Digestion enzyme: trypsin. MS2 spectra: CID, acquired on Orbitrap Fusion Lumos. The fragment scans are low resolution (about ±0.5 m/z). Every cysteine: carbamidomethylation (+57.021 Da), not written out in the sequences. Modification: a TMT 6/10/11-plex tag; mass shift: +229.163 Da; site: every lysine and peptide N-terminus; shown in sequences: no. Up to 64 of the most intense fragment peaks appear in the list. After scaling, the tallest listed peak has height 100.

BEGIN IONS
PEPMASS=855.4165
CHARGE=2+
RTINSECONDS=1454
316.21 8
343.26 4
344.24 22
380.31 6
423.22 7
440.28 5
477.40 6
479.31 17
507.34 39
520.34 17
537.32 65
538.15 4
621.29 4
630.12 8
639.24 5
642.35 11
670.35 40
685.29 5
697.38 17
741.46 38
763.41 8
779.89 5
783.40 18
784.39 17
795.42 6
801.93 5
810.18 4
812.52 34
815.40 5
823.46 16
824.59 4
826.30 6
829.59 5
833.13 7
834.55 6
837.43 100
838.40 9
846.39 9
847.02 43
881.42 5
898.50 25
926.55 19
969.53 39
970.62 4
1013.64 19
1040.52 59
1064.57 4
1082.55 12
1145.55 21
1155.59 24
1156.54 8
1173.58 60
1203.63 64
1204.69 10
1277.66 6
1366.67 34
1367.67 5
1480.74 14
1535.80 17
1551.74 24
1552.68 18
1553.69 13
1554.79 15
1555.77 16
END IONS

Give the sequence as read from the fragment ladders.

The precursor, m/z 855.4165 with charge state 2+, has neutral mass 1708.818 Da.

The y-ion series, read from the C-terminus, with a start of 19.018 (water plus a proton):
y? 343.26: +324.24 = a gap, left open
y? 440.28: +97.02 = P
y? 537.32: +97.04 = P
y? 697.38: +160.06 = C(+57.02)
y? 898.50: +201.12 = possibly N + S (order not shown)
y? 969.53: +71.03 = A
y? 1040.52: +70.99 = A
y? 1203.63: +163.11 = Y
y? 1366.67: +163.04 = Y
MH+ exceeds the last y ion by 343.16, corresponding to N with the terminal +229.16

b ions, from the N-terminus, starting at a proton (1.007):
b1 344.24: +343.23 = N with the terminal +229.16
b2 507.34: +163.10 = Y
b3 670.35: +163.01 = Y
b4 741.46: +71.11 = A
b5 812.52: +71.06 = A
b6 926.55: +114.03 = N
b7 1013.64: +87.09 = S
b8 1173.58: +159.94 = C(+57.02)
b10 1367.67: +194.09 = possibly G + H, or P + P (order not shown)
b12 1535.80: +168.13 = possibly A + P (order not shown)
Whole peptide (MH+, less water) minus the last b ion: 156.02 = R

These singly charged ions give only part of the sequence: NYYAANSCPP[gap 168.13]R.

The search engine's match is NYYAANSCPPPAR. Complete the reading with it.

168.13 = PA (calculated 168.090)
Calculated mass 1708.819 Da; observed 1708.818 Da.

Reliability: secure, 99%
Explained peaks:
343.26: y3
440.28: y4
537.32: y5
697.38: y6
898.50: y8
969.53: y9
1040.52: y10
1203.63: y11
1366.67: y12
344.24: b1
507.34: b2
670.35: b3
741.46: b4
812.52: b5
926.55: b6
1013.64: b7
1173.58: b8
1367.67: b10
1535.80: b12
423.22: y4-NH3
520.34: y5-NH3
881.42: y8-NH3
795.42: b5-NH3
1155.59: b8-H2O
316.21: a1
479.31: a2
642.35: a3
1145.55: a8
846.39: parent-H2O²⁺
538.15: y5 13C
970.62: y9 13C
1204.69: y11 13C